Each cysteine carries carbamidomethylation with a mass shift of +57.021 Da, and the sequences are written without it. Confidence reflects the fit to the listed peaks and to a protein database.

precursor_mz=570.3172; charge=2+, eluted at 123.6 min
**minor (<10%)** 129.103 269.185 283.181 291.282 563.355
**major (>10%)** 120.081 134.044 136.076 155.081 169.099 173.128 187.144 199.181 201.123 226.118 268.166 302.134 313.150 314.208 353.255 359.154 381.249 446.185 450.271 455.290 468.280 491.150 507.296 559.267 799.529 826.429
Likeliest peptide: SLLPGLLSGPAD (confidence 99%)
Molecular formula: C51H86N12O17
Calculated monoisotopic mass: 1138.6234 Da
Mass error: -3.1 ppm
Matched intensity: 71%
Backbone bonds with an ion: 8 of 11
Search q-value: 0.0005
Protein match: Enhancer of mRNA-decapping protein 4 (Edc4, A0A9J7FMR8)
Protein positions: 697-708
Protein's organism: Cricetulus griseus
Measured neutral mass: 1138.620 Da
Peak assignments: 134.044: y1 | 302.134: y3 | 359.154: y4 | 446.185: y5 | 559.267: y6 | 826.429: y9 | 201.123: b2 | 314.208: b3 | 468.280: b5 | 450.271: b5-18 | 563.355: b6-18 | 173.128: a2 | 155.081: internal-PG | 226.118: internal-GPA | 268.166: internal-LPG | 313.150: internal-SGPA | 381.249: internal-LLPG

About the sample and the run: Sampled organism(s): Cricetulus griseus. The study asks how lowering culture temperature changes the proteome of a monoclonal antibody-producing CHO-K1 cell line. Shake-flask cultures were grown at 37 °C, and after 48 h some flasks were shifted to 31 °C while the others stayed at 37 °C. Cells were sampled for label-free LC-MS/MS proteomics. Experimental condition: strain: CHO-K1 (monoclonal antibody producing); material: cells; medium: SFM-II; treatment: temperature shift to 31 °C. The protease used was trypsin. The fragmentation method was HCD, and the measurements were made on Orbitrap Eclipse.